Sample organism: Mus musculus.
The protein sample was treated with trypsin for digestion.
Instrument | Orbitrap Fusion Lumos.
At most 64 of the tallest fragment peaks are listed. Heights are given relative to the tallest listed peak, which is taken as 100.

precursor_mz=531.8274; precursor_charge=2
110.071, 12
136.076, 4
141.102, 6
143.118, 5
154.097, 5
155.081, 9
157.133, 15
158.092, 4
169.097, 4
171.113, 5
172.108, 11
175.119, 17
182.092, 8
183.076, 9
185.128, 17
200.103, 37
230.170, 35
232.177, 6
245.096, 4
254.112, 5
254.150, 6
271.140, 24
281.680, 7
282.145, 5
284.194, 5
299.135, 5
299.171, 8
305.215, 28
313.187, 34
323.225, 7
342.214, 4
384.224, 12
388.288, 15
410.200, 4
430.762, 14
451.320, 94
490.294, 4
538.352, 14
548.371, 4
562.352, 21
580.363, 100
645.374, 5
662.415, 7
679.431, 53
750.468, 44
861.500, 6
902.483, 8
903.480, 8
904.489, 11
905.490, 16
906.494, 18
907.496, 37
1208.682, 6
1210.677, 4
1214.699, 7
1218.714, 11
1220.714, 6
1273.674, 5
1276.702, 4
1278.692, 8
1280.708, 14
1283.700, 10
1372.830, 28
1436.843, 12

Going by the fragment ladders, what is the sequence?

At charge 2+, a precursor m/z of 531.8274 gives a neutral mass of 1061.640 Da.

y series | from C-terminus | start H2O + H+ (19.018):
y1 451.320: +432.302 = K(+304.21)
y2 580.363: +129.043 = E
y3 679.431: +99.068 = V
y4 750.468: +71.037 = A
How far from the last y ion to MH+? 312.18 = residues left unassigned

b ions in order from the N-terminus, measured from a proton (1.007):
b2 185.128: +184.121 = possibly A + L/I
b3 313.187: +128.059 = Q
b4 384.224: +71.037 = A
Going from the last b ion to the whole peptide (MH+ minus water): 660.41 = residues left unassigned

So far the sequence reads [184.121]QAVEK[TMTpro], with masses in place of the unread parts.

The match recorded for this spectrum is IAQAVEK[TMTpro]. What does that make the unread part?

184.121: IA, 184.121 by calculation
Total: 1061.641 Da calculated, 1061.640 Da from the precursor.

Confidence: 0.98
Marked peaks:
143.118: internal AV-CO
157.133: a2
171.113: internal AV
172.108: internal AQ-CO
185.128: b2
200.103: internal AQ
271.140: internal AQA
299.171: internal QAV
305.215: intact tag
313.187: b3
384.224: b4
430.762: y5-H2O(2+)
451.320: y1
562.352: y2-H2O
580.363: y2
679.431: y3
750.468: y4
861.500: y5-NH3